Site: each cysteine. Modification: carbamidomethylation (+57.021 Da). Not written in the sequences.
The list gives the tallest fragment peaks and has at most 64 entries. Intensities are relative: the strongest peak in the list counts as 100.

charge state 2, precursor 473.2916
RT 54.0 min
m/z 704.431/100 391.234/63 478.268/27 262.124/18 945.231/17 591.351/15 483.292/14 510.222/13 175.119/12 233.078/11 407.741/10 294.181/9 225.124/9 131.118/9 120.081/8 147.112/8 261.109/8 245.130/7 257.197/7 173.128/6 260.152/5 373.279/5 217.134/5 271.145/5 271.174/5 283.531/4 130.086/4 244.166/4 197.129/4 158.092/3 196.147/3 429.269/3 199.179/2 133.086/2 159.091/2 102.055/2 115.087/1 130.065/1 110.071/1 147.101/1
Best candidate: LQLLSPFK
Conf.: secure, 99%
Modifications: none | Explained intensity: 62% | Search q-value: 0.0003 | Protein: Aconitate hydratase, mitochondrial (CHLRE_01g042750v5, A0A2K3E7I5) | Location: 609-616 | Organism: Chlamydomonas reinhardtii
Peak annotations: {"147.112": "y1", "294.181": "y2", "391.234": "y3", "478.268": "y4", "591.351": "y5", "704.431": "y6", "130.086": "y1-NH3", "407.741": "y7-H2O++", "225.124": "b2-NH3", "217.134": "internal PF-CO", "245.130": "internal PF", "120.081": "imm(F)"}

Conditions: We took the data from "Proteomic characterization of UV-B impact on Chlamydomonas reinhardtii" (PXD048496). The sample under study is from Chlamydomonas reinhardtii. Experimental condition: material: cells, membrane-enriched pellet; treatment: UV-B; time: 16 h; medium: High Salt Medium. Digestion enzyme: trypsin. The instrument in this experiment was Q Exactive HF.